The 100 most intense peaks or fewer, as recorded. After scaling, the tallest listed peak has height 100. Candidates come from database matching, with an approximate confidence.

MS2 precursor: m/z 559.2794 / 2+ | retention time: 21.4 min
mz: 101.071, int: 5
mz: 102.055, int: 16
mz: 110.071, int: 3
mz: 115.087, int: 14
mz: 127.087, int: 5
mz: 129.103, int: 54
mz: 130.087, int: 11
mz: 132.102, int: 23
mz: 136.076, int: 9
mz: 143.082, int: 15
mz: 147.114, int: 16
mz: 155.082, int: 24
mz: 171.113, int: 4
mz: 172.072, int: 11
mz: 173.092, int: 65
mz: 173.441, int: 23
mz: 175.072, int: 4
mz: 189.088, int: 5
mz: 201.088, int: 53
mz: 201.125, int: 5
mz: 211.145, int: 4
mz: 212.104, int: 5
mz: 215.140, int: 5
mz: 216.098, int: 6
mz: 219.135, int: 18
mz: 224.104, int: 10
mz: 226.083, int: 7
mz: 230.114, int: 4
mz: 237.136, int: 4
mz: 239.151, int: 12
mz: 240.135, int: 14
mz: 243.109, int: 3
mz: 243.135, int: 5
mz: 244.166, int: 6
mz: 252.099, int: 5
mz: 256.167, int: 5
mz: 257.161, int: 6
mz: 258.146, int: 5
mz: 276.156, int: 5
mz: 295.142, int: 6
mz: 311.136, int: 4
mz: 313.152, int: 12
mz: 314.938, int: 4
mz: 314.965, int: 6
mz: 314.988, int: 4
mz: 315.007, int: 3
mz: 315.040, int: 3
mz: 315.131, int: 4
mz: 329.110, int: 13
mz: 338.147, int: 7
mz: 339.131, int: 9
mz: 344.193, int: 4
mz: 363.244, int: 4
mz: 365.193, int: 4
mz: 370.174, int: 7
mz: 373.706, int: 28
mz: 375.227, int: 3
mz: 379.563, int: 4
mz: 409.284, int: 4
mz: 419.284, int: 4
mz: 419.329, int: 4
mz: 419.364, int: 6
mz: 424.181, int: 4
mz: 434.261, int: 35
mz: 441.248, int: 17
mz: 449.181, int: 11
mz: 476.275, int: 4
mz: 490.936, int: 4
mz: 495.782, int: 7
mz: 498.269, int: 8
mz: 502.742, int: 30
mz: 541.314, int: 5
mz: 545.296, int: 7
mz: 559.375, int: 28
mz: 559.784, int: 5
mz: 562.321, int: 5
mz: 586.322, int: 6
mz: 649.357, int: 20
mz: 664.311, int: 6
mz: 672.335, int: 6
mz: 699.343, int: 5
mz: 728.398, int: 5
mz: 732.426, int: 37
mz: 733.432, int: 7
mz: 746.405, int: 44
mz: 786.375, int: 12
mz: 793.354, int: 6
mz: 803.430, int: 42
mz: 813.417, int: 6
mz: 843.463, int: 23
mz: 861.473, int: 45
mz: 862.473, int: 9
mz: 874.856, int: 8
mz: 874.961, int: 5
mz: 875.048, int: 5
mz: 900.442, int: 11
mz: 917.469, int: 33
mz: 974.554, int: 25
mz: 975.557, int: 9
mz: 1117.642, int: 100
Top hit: AENGPSQKSSL - 0.99
Chemical formula: C45H76N14O19
Calculated monoisotopic mass: 1116.5411 Da
Mass error: +2.8 ppm
Intensity explained: 36%
Backbone bonds with an ion: 8 of 10
Protein's organism: Homo sapiens
Neutral mass: 1116.544 Da
Peak assignments: 132.102 y1, 219.135 y2, 434.261 y4, 562.321 y5, 649.357 y6, 746.405 y7, 373.706 y7(2+), 803.430 y8, 917.469 y9, 201.088 b2, 315.131 b3, 201.125 y2-H2O, 545.296 y5-NH3, 728.398 y7-H2O, 365.193 y7-NH3(2+), 900.442 y9-NH3, 173.092 a2, 295.142 internal PSQ-H2O, 313.152 internal PSQ, 344.193 internal SQK, 370.174 internal GPSQ, 441.248 internal PSQK, 101.071 imm. Q, 102.055 imm. E

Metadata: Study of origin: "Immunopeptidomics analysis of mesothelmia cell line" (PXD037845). Sample origin: Homo sapiens. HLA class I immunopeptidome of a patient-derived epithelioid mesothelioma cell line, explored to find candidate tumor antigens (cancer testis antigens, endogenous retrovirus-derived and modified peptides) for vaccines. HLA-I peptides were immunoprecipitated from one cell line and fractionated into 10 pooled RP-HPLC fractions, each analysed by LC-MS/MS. The spectra come from peptides that were not subjected to protease digestion. Measurements were performed with Orbitrap Fusion as the instrument.